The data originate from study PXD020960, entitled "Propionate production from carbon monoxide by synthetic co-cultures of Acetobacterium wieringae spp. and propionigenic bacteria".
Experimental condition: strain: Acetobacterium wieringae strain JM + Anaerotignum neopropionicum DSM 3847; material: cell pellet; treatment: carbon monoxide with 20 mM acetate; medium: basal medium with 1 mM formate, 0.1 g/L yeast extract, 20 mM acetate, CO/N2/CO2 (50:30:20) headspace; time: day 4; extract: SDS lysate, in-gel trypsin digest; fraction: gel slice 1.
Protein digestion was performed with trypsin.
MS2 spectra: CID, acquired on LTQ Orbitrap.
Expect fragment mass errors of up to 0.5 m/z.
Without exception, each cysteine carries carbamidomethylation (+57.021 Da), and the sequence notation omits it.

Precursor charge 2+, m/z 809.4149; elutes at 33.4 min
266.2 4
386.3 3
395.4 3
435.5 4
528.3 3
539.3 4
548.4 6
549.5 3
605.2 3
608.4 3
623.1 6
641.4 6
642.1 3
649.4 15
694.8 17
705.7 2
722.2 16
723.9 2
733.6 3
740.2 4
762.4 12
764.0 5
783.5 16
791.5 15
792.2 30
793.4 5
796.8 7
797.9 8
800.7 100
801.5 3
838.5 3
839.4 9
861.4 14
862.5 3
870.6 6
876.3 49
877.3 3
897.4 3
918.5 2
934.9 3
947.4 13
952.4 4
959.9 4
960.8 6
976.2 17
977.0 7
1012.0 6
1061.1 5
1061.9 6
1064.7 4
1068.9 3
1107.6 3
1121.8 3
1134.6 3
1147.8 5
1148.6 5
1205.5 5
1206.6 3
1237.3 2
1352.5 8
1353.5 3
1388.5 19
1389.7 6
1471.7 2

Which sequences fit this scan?
QTPDDTVVLTLACGK
Chance of being right: 99%

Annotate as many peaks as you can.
[(539.3, "b5-H2O+"), (548.4, "y5+"), (641.4, "b6-NH3+"), (649.4, "y6+"), (694.8, "y13++"), (762.4, "y7+"), (800.7, "precursor-H2O++"), (838.5, "b8-H2O+"), (839.4, "b8-NH3+"), (861.4, "y8+"), (862.5, "y8+ 13C"), (952.4, "b9-NH3+"), (1388.5, "y13+"), (1389.7, "y13+ 13C")]

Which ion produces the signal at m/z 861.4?
Ion: y8+. m/z: 861.4. Corresponds to the last 8 residues (VLTLACGK), charge 1+.